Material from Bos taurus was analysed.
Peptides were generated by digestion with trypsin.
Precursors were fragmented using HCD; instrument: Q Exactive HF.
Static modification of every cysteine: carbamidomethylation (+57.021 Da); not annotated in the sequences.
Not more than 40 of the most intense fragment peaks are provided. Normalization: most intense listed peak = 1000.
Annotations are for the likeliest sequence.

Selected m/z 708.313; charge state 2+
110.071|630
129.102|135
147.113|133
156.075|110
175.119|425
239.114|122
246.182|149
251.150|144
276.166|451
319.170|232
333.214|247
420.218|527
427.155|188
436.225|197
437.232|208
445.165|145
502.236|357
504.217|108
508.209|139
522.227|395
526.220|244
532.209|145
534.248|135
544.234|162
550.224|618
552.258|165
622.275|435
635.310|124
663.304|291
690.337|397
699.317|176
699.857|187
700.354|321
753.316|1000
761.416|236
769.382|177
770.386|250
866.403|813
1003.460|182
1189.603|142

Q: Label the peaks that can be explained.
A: 175.12 = y1 | 420.22 = y4 | 622.28 = y6 | 753.32 = y7 | 866.40 = y8 | 1003.46 = y9 | 502.24 = y9++ | 550.22 = b5 | 663.30 = b6 | 532.21 = b5-H2O | 522.23 = a5 | 635.31 = a6 | 239.11 = int(TH) | 251.15 = int(HL) | 110.07 = immonium H

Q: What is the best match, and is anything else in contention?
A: [-17.0265]-QAETHLMSDGTSR
How sure: near certain

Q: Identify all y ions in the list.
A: y1, y4, y6, y7, y8 and y9.

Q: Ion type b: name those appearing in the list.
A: b5 and b6.